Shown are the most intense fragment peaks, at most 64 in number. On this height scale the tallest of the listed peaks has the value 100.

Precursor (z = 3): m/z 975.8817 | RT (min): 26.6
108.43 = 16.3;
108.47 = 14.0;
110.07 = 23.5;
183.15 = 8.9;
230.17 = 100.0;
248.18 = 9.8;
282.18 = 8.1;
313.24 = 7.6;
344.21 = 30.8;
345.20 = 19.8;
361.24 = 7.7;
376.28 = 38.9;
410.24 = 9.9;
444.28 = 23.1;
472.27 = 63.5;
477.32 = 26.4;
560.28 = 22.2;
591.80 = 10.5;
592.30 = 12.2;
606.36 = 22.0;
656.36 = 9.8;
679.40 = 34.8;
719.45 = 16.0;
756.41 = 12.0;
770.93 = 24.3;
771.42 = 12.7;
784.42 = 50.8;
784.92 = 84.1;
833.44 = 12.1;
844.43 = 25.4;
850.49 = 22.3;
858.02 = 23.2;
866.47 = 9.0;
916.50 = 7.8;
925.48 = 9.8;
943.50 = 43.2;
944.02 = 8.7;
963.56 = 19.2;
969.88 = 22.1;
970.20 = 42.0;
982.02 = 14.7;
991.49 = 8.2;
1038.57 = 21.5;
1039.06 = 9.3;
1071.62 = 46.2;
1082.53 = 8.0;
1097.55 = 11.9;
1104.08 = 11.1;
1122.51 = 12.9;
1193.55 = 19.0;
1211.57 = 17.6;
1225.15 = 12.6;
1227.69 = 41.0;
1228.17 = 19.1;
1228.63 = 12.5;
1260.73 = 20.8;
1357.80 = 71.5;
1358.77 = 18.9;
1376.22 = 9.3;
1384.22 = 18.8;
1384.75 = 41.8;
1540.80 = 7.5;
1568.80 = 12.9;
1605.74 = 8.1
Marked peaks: y1+ = 376.28; y2+ = 477.32; y3+ = 606.36; y4+ = 719.45; y5+ = 850.49; y6+ = 963.56; y9+ = 1260.73; y10+ = 1357.80; y10++ = 679.40; y11++ = 858.02; y15++ = 1071.62; y18++ = 1227.69; b1+ = 344.21; b2+ = 472.27; b4+ = 656.36; b5+ = 784.42; b8+ = 1082.53; b9+ = 1211.57; b10++ = 784.92; b11++ = 833.44; b13++ = 925.48; b14++ = 982.02; b15++ = 1038.57; b18++ = 1225.15; b13-H2O++ = 916.50; a2+ = 444.28; precursor-H2O+++ = 969.88; precursor-NH3+++ = 970.20; intact tag = 230.17
Proposed sequence: (tmt)-NQPSQPSNEK(tmt)PPSLLMIETK(tmt)
Confidence: 99%
Modified residues: a TMT 6/10/11-plex tag on the N-terminus, a TMT 6/10/11-plex tag on K10 and a TMT 6/10/11-plex tag on K20
Molecular formula: C120[13C]12H220N29[15N]3O39S
Cleavages seen: 15 of 19
Source protein: U2 snRNP-associated SURP motif-containing protein (U2SURP, A0A8V0YTU7)
Order not fixed by the main ion series: P3-S4, P6-N8, P12-S13

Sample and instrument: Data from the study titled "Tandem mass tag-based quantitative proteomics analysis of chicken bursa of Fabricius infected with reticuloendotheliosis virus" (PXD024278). The origin of the sample is Gallus gallus. Experimental condition: strain: specific-pathogen-free chicken; material: bursa of Fabricius; fraction: 5. The peptides come from proteins digested with trypsin. The mass spectrometer used was Q Exactive Plus, with HCD as the fragmentation method.